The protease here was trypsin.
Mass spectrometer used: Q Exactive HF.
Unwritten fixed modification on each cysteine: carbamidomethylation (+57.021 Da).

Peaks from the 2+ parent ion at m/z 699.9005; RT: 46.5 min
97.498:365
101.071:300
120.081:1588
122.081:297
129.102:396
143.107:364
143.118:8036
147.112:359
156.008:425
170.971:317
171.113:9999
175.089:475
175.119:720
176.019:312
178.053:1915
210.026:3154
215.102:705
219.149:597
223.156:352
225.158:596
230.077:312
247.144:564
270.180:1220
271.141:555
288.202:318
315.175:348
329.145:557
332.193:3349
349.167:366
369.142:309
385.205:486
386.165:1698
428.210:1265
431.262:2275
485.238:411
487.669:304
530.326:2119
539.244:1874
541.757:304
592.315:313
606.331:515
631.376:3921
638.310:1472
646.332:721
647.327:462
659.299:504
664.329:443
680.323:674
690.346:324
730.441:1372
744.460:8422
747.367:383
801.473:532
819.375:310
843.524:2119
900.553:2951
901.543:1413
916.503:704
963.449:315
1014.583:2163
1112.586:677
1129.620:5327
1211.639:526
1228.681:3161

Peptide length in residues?
14 residues long.

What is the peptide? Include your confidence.
* AVVDNGVITVVGQK (confident)

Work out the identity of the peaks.
imm. Q	101.071
y1-H2O	129.102
a2	143.118
y1	147.112
b2	171.113
int. VD	215.102
int. DN	230.077
b3	270.180
int. NGV	271.141
int. VDN	329.145
y3	332.193
b4	385.205
int. VDNG	386.165
int. VVDN	428.210
y4	431.262
y5	530.326
b6-NH3	539.244
y12-NH3++	606.331
y6	631.376
b7-NH3	638.310
y7	744.460
y8	843.524
y9	900.553
y10	1014.583
y11-NH3	1112.586
y11	1129.620
y12-NH3	1211.639
y12	1228.681

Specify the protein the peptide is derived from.
Slr1028 protein (slr1028, P73139), residues 130 to 143.

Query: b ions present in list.
b2, b3 and b4.

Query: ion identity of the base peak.
At m/z 171.113 the ion is b2, which denotes the first 2 residues (AV), charge 1+.

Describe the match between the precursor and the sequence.
Expected m/z 699.9012; deviation -1.0 ppm.